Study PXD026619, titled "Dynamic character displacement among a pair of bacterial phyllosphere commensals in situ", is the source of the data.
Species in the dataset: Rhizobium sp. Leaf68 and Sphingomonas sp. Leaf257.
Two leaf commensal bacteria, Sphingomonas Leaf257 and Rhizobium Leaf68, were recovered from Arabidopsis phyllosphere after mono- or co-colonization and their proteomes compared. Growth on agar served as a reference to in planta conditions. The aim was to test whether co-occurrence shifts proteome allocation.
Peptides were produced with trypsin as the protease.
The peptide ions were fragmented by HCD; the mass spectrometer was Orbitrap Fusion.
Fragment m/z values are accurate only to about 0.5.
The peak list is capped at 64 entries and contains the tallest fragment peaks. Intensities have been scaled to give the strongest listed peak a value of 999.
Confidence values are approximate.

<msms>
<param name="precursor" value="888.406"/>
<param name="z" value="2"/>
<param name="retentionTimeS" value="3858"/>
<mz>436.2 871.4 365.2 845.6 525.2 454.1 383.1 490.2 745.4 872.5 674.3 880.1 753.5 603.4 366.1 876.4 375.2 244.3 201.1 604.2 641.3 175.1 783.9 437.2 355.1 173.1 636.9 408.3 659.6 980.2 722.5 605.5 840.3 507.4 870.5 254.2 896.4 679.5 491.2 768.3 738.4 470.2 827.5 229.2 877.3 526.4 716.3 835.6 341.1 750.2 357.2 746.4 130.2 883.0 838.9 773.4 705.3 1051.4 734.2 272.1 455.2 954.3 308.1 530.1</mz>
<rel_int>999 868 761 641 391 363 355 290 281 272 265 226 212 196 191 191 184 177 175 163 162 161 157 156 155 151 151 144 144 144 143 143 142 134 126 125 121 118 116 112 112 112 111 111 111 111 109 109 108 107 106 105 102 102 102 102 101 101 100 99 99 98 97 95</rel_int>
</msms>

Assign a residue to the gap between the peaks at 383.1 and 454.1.
Between the peaks lies a gap of 71.0, matching alanine (A), for which the residue mass is 71.0.

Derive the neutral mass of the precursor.
By the relation M = (m/z − 1.00728) × 2, M is 1774.797 Da.

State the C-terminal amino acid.
Arginine, written R.

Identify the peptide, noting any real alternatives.
(pyro)-QAVTAAGTGC(cam)MAALDAER
ID confidence: confident

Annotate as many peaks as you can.
436.2 → b5-H2O
365.2 → b4-H2O
525.2 → b6
454.1 → b5
383.1 → b4
490.2 → y4
745.4 → y7
674.3 → y6
603.4 → y5
876.4 → y8
375.2 → y3
175.1 → y1
355.1 → a4
254.2 → a3
491.2 → y4 isotope
877.3 → y8 isotope
526.4 → b6 isotope
357.2 → y3-H2O
746.4 → y7 isotope
455.2 → b5 isotope